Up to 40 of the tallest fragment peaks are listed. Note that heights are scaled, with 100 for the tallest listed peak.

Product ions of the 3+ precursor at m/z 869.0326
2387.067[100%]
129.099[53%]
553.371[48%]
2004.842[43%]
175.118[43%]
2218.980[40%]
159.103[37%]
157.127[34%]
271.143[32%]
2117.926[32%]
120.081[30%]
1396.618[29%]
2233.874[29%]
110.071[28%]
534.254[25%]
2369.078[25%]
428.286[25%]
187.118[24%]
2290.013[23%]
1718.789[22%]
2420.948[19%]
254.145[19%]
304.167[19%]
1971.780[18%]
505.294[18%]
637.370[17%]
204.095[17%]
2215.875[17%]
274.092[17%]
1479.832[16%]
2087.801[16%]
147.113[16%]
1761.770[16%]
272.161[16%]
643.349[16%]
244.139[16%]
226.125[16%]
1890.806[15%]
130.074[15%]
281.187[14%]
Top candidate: IASVFESCCSKDESHLMTCTEER, low
Measured neutral mass: 2604.076 Da
Fragment matches: 175.12 = y1, 120.08 = imm F, 110.07 = imm H, 534.25 = y4, 2420.95 = y21, 254.15 = b3-H2O, 304.17 = y2, 2087.80 = y18, 272.16 = b3

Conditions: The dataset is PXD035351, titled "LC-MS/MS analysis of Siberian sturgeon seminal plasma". The sample was obtained from Acipenser baerii. Sample details: material: seminal plasma; treatment: LH-RH injection. Digestion: trypsin. Analysis was carried out on Orbitrap Exploris 480.